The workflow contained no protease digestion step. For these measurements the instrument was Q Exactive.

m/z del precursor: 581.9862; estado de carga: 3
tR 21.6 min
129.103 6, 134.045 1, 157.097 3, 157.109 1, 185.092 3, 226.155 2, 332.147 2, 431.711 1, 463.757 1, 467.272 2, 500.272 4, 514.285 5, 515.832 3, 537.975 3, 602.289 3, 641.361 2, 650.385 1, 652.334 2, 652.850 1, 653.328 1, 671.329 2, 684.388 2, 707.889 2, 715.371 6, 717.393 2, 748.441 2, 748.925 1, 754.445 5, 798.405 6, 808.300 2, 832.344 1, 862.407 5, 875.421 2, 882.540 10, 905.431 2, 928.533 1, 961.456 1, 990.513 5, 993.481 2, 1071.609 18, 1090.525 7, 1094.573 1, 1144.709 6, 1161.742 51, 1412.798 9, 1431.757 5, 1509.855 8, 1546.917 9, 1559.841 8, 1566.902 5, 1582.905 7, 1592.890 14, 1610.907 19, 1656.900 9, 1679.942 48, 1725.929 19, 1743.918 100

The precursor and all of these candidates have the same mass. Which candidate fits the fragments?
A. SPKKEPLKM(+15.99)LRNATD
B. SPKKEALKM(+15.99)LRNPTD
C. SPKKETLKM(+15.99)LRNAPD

B. b and y ions matched to peaks: 9 for A, 19 for B and 8 for C.

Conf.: very high
Assigned peaks: 134.045 is y(1) | 157.097 is b(3)^2+ | 185.092 is b(2) | 332.147 is y(3) | 431.711 is y(7)^2+ | 602.289 is y(5) | 641.361 is b(6) | 652.334 is y(11)^2+ | 715.371 is y(6) | 754.445 is b(7) | 798.405 is y(7)-CH4SO | 862.407 is y(7) | 882.540 is b(8) | 990.513 is y(8) | 1412.798 is b(12) | 1431.757 is y(12) | 1509.855 is b(13) | 1559.841 is y(13) | 1582.905 is a(14) | 1592.890 is b(14)-H2O | 1610.907 is b(14) | 1656.900 is y(14)